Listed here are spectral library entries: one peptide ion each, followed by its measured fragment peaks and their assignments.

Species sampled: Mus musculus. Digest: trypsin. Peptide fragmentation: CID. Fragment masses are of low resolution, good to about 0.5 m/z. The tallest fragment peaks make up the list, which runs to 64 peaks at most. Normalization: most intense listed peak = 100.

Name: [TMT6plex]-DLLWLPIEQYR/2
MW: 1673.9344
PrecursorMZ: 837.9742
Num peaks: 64
345.13 3 b1
376.22 3
458.19 3 b2
466.24 1
571.21 6 b3
660.14 2
680.26 2
709.96 2
717.09 4
729.31 2
757.23 6 b4
758.31 2 b4 isotope
766.95 1
788.12 2
795.14 1
802.25 3
805.18 10 y6
806.30 1 y6 isotope
811.79 3
813.61 2
816.31 2
817.00 5
817.97 2
820.39 100
822.29 2
823.01 34
823.86 4
825.83 2
826.83 2
828.97 8 parent-H2O++
830.58 2
859.98 4
860.71 2
867.03 2
870.35 8 b5
871.34 2 b5 isotope
881.12 1
904.35 3
905.05 1
906.50 3
907.48 2
910.86 5
913.98 2
916.01 2
918.27 4 y7
924.64 2
926.50 1
927.62 2
929.72 1
930.50 1
937.48 1
953.10 3
953.80 1
969.13 3
976.78 2
991.76 3
1019.37 2
1041.21 2
1072.26 2
1080.34 1
1104.52 8 y8
1209.36 2
1217.40 2 y9
1330.83 3
Estimated probability: 99%